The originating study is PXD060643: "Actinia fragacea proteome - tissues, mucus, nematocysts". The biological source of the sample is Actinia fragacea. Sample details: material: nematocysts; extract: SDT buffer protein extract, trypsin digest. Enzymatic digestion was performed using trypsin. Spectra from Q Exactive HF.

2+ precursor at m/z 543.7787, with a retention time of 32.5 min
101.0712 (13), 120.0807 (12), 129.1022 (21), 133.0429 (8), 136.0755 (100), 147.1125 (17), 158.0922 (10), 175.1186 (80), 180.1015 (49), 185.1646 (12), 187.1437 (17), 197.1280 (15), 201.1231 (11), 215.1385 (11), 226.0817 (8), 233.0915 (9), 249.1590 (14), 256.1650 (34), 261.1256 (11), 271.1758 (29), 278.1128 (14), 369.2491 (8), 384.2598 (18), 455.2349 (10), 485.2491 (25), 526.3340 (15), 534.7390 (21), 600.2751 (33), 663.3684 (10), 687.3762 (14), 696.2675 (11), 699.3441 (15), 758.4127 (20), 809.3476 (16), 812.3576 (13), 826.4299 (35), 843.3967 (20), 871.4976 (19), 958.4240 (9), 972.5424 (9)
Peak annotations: y1 = 147.1125 | y6 = 663.3684 | y7 = 826.4299 | b2 = 261.1256 | y1-H2O = 129.1022 | b2-CH4SO = 197.1280 | immonium Y = 136.0755
Proposed sequence: LM[Oxidation]YTLNTSK
Reliability: 55%
Precursor neutral mass: 1085.543 Da